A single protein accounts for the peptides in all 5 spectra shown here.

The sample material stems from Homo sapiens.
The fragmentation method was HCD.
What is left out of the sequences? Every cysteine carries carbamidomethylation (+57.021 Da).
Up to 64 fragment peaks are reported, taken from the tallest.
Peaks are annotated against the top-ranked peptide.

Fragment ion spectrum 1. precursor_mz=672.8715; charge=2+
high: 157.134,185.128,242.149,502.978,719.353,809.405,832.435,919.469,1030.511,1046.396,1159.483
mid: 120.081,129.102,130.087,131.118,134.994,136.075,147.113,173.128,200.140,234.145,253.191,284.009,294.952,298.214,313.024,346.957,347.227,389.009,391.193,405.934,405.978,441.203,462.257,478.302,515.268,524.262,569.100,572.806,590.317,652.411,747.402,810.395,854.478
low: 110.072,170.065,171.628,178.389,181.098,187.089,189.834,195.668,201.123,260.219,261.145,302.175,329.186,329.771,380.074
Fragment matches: [(147.113, "y1 +K"), (234.145, "y2 +S"), (347.227, "y3 +L"), (462.257, "y4 +D"), (590.317, "y5 +Q"), (719.353, "y6 +E"), (832.435, "y7 +L"), (919.469, "y8 +S"), (524.262, "y9 2+ +Q"), (185.128, "b2 +LA"), (298.214, "b3 +L"), (129.102, "y1-H2O"), (130.087, "y1-NH3"), (1030.511, "y9-NH3"), (515.268, "y9-H2O 2+"), (157.134, "a2"), (173.128, "internal-SL-CO"), (201.123, "internal-SL"), (242.149, "internal-LQ")]
Best candidate: LALQSLEQDLSK
Chance of being right: 99%

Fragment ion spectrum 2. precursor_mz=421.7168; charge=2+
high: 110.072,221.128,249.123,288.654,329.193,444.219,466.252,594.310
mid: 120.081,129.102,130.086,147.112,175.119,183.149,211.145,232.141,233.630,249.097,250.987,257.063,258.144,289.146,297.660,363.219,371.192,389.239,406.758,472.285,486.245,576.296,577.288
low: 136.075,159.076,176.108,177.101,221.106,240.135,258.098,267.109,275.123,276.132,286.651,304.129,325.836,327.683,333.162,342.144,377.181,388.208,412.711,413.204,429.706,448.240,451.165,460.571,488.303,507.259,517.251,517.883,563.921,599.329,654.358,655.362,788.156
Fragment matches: [(175.119, "y1 +R"), (232.141, "y2 +G"), (329.193, "y3 +P"), (466.252, "y4 +H"), (233.630, "y4 2+"), (594.310, "y5 +Q"), (297.660, "y5 2+"), (371.192, "y6 2+ +F"), (249.123, "b2 +TF"), (377.181, "b3 +Q"), (448.240, "y4-H2O"), (577.288, "y5-NH3"), (289.146, "y5-NH3 2+"), (221.128, "a2"), (412.711, "precursor-H2O 2+"), (413.204, "precursor-NH3 2+"), (276.132, "internal-FQ"), (110.072, "imm(H)"), (120.081, "imm(F)")]
Best candidate: TFQHPGR
Chance of being right: 99%

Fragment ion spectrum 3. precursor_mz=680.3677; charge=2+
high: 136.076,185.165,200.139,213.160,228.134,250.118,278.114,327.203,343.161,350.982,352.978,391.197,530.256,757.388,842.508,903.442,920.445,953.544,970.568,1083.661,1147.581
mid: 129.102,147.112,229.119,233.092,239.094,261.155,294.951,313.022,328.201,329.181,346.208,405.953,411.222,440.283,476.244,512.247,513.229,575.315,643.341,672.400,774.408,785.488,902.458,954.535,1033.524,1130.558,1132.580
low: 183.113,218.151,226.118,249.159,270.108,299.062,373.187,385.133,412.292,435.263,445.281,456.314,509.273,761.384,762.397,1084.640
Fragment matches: [(147.112, "y1 +K"), (261.155, "y2 +N"), (530.256, "y5 +PGD"), (643.341, "y6 +L"), (757.388, "y7 +N"), (920.445, "y8 +Y"), (1033.524, "y9 +L"), (1147.581, "y10 +N"), (213.160, "b2 +LV"), (327.203, "b3 +N"), (440.283, "b4 +L"), (129.102, "y1-H2O"), (512.247, "y5-H2O"), (513.229, "y5-NH3"), (185.165, "a2"), (412.292, "a4"), (270.108, "internal-PGD"), (391.197, "internal-NLY"), (136.076, "imm(Y)")]
Best candidate: LVNLYNLPGDNK
Chance of being right: 99%

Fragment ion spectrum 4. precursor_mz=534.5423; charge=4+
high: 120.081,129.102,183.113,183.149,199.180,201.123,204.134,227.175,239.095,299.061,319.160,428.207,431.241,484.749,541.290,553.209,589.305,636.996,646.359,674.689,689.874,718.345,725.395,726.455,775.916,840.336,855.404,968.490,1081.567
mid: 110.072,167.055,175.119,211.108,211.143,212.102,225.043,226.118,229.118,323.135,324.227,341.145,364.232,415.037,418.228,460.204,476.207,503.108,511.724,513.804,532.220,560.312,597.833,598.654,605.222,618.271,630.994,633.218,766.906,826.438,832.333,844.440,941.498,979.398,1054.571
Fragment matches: [(175.119, "y1 +R"), (589.305, "y5"), (718.345, "y6 +E"), (855.404, "y7 +H"), (428.207, "y7 2+"), (968.490, "y8 +L"), (484.749, "y8 2+"), (1081.567, "y9 +I"), (541.290, "y9 2+"), (597.833, "y10 2+ +I"), (646.359, "y11 2+ +P"), (431.241, "y11 3+"), (689.874, "y12 2+ +S"), (725.395, "y13 2+ +A"), (775.916, "y14 2+ +T"), (560.312, "y15 3+ +K"), (598.654, "y16 3+ +D"), (636.996, "y17 3+ +D"), (674.689, "y18 3+ +L"), (227.175, "b2 +LL"), (844.440, "b8"), (941.498, "b9 +P"), (1054.571, "b10 +I"), (766.906, "y14-H2O 2+"), (199.180, "a2"), (183.149, "internal-PI-CO"), (201.123, "internal-LD-CO"), (211.143, "internal-PI"), (229.118, "internal-LD"), (324.227, "internal-PII"), (364.232, "internal-ILH"), (460.204, "internal-DDKT"), (110.072, "imm(H)")]
Best candidate: LLDDKTASPIILHENNVSR
Chance of being right: 99%

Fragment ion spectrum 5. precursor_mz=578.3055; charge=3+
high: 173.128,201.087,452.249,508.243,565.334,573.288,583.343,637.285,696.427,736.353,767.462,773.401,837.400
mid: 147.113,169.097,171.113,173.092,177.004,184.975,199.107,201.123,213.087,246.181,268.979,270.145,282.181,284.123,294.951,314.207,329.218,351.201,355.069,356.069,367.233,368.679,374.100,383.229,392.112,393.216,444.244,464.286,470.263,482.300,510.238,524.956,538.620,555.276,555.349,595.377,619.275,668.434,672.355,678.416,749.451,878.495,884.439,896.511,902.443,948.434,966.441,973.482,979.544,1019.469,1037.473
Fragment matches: [(147.113, "y1 +K"), (246.181, "y2 +V"), (393.216, "y3 +M(+15.99)"), (508.243, "y4 +D"), (637.285, "y5 +E"), (736.353, "y6 +V"), (368.679, "y6 2+"), (837.400, "y7 +T"), (966.441, "y8 +E"), (1037.473, "y9 +A"), (199.107, "b2 +TP"), (270.145, "b3 +A"), (383.229, "b4 +L"), (470.263, "b5 +S"), (583.343, "b6 +L"), (696.427, "b7 +I"), (767.462, "b8 +A"), (896.511, "b9 +E"), (329.218, "y3-CH4SO"), (444.244, "y4-CH4SO"), (573.288, "y5-CH4SO"), (619.275, "y5-H2O"), (672.355, "y6-CH4SO"), (773.401, "y7-CH4SO"), (902.443, "y8-CH4SO"), (948.434, "y8-H2O"), (973.482, "y9-CH4SO"), (1019.469, "y9-H2O"), (510.238, "y9-H2O 2+"), (452.249, "b5-H2O"), (565.334, "b6-H2O"), (678.416, "b7-H2O"), (749.451, "b8-H2O"), (878.495, "b9-H2O"), (979.544, "b10-H2O"), (171.113, "a2"), (555.349, "a6"), (668.434, "a7"), (169.097, "internal-PA"), (173.092, "internal-AE-CO"), (173.128, "internal-LS-CO"), (201.087, "internal-AE"), (201.123, "internal-LS"), (282.181, "internal-PAL"), (314.207, "internal-LSL"), (374.100, "internal-EDM(+15.99)-H2O"), (392.112, "internal-EDM(+15.99)"), (482.300, "internal-PALSL"), (595.377, "internal-PALSLI")]
Best candidate: TPALSLIAETVEDM(+15.99)VK
Chance of being right: 99%

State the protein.
Mediator of RNA polymerase II transcription subunit 1 (MED1, Q15648).